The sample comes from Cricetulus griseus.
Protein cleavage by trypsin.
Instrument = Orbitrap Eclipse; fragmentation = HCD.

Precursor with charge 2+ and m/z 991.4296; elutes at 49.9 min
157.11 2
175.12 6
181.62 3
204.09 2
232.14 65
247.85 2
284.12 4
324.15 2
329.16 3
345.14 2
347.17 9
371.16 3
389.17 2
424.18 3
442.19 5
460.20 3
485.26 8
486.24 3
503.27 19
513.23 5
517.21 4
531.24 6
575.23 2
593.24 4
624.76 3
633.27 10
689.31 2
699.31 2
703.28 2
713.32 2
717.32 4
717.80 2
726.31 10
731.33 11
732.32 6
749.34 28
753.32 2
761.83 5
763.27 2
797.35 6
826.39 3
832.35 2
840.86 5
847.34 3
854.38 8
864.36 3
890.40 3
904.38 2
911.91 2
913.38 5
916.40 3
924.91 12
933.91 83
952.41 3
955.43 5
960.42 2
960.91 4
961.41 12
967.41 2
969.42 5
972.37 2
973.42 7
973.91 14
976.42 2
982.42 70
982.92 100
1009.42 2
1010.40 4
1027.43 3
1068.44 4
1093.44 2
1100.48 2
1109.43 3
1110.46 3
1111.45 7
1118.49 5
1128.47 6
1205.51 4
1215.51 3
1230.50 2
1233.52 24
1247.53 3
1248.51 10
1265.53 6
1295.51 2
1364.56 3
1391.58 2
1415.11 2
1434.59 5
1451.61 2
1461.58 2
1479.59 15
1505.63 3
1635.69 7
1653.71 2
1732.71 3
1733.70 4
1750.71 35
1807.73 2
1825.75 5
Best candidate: DSVSAAWHTYDMDRDGR
P(correct): 99%
Mods: none
Molecular formula: C82H120N26O30S
Monoisotopic mass: 1980.8384 Da
Error: +3.1 ppm
Share of listed intensity explained: 86%
Cleavages seen: 16 of 16
Precursor neutral mass: 1980.845 Da
Annotation: y1 at 175.12 | y2 at 232.14 | y3 at 347.17 | y4 at 503.27 | y6 at 749.34 | y7 at 864.36 | y8 at 1027.43 | y9 at 1128.47 | y10 at 1265.53 | y10^2 at 633.27 | y11 at 1451.61 | y11^2 at 726.31 | y12^2 at 761.83 | y13^2 at 797.35 | y14^2 at 840.86 | y15^2 at 890.40 | y16^2 at 933.91 | b4 at 389.17 | b5 at 460.20 | b6 at 531.24 | b7 at 717.32 | b8 at 854.38 | b9 at 955.43 | b10 at 1118.49 | b11 at 1233.52 | b12 at 1364.56 | b13 at 1479.59 | b14 at 1635.69 | b15 at 1750.71 | b16 at 1807.73 | y1-H2O at 157.11 | y3-H2O at 329.16 | y4-H2O at 485.26 | y4-NH3 at 486.24 | y6-H2O at 731.33 | y6-NH3 at 732.32 | y7-NH3 at 847.34 | y8-H2O at 1009.42 | y8-NH3 at 1010.40 | y9-H2O at 1110.46 | y9-NH3 at 1111.45 | y10-H2O at 1247.53 | y10-NH3 at 1248.51 | y10-NH3^2 at 624.76 | y11-NH3 at 1434.59 | y11-NH3^2 at 717.80 | y12-NH3 at 1505.63 | y12-NH3^2 at 753.32 | y14-NH3^2 at 832.35 | y16-H2O^2 at 924.91 | b3-H2O at 284.12 | b4-H2O at 371.16 | b5-H2O at 442.19 | b6-H2O at 513.23 | b7-H2O at 699.31 | b10-H2O at 1100.48 | b11-H2O at 1215.51 | b13-H2O at 1461.58 | b15-H2O at 1732.71 | b15-NH3 at 1733.70 | a8 at 826.39 | precursor-H2O^2 at 982.42 | precursor-NH3^2 at 982.92 | WH internal at 324.15 | HTYD internal at 517.21